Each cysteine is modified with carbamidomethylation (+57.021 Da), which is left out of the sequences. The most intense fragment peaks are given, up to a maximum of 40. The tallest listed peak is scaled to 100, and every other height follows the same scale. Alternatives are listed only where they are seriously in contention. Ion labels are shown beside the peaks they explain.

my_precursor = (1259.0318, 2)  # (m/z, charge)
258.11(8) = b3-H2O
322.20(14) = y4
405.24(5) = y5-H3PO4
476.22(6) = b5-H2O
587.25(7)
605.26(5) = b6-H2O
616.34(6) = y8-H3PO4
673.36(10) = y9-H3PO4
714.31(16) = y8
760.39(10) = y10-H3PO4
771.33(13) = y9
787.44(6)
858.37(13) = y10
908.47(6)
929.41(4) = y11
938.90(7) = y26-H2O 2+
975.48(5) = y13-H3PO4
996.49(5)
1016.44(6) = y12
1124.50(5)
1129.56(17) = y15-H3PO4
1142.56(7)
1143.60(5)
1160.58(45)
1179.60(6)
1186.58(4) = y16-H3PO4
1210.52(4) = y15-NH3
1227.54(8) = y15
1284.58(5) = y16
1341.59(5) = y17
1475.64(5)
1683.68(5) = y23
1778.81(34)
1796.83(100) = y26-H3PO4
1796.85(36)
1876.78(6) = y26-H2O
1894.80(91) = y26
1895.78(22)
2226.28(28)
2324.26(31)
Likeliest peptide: TSSFAEPGGGGGGGGGGPGGSASGPGGT(+79.97)GGGK(+4.03) (0.90)
Molecular formula: C97H146[2H]4N33O44P
Mass error: -0.5 ppm
Explained intensity: 60%
Cleavages seen: 11 of 31
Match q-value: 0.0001
Source protein: Glycogen synthase kinase-3 alpha (GSK3A, P49840)
Location: 19-50
Observed mass: 2516.049 Da
Order taken from the database: T1-E6, P7-G9, P18-G20, P25-T28, G29-K32

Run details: Derived from Homo sapiens. Protein digestion was performed with trypsin. Instrument of acquisition: Q Exactive HF-X. Charge deconvolution was applied to those fragments whose charge was readable.